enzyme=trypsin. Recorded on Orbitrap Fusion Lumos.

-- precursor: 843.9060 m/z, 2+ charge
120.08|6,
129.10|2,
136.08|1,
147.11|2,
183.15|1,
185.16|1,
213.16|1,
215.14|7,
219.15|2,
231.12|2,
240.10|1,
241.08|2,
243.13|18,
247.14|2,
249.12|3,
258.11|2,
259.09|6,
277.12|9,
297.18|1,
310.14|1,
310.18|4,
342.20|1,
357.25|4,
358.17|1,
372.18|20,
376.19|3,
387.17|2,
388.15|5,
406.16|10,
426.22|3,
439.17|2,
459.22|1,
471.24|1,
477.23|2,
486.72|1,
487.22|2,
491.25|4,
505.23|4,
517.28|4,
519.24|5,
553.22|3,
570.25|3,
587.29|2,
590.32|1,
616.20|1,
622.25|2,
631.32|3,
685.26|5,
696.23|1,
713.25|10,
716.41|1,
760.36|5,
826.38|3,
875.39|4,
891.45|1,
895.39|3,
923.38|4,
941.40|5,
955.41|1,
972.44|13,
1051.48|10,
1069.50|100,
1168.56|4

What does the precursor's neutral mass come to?
Evaluating 2 × (m/z − 1.00728) gives 1685.797 Da.

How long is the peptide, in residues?
It contains 14 residues.

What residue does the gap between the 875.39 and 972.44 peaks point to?
They sit 97.05 apart, and that matches proline (P) (residue mass 97.05).

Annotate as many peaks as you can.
[(147.11, "y1"), (357.25, "y3"), (517.28, "y4"), (631.32, "y5"), (760.36, "y6"), (875.39, "y7"), (972.44, "y8"), (486.72, "y8^2"), (1069.50, "y9"), (1168.56, "y10"), (243.13, "b2"), (372.18, "b3"), (519.24, "b4"), (129.10, "y1-H2O"), (955.41, "y8-NH3"), (1051.48, "y9-H2O"), (215.14, "a2"), (491.25, "a4"), (219.15, "internal FV-CO"), (241.08, "internal EE-H2O"), (247.14, "internal FV"), (249.12, "internal EF-CO"), (259.09, "internal EE"), (277.12, "internal EF"), (310.14, "internal PPD"), (358.17, "internal EFV-H2O"), (376.19, "internal EFV"), (388.15, "internal EEF-H2O"), (406.16, "internal EEF"), (505.23, "internal EEFV"), (553.22, "internal PPDEN"), (616.20, "internal PDENC(cam)"), (713.25, "internal PPDENC(cam)"), (120.08, "immonium F")]

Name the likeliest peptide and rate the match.
IEEFVPPDENC(cam)PLK (near certain)

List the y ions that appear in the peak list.
y1, y3, y4, y5, y6, y7, y8, y9 and y10.

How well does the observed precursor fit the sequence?
The error is +0.2 ppm, given a calculated m/z of 843.9058.

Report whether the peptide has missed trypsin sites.
Zero missed sites.

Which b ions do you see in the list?
b2, b3 and b4.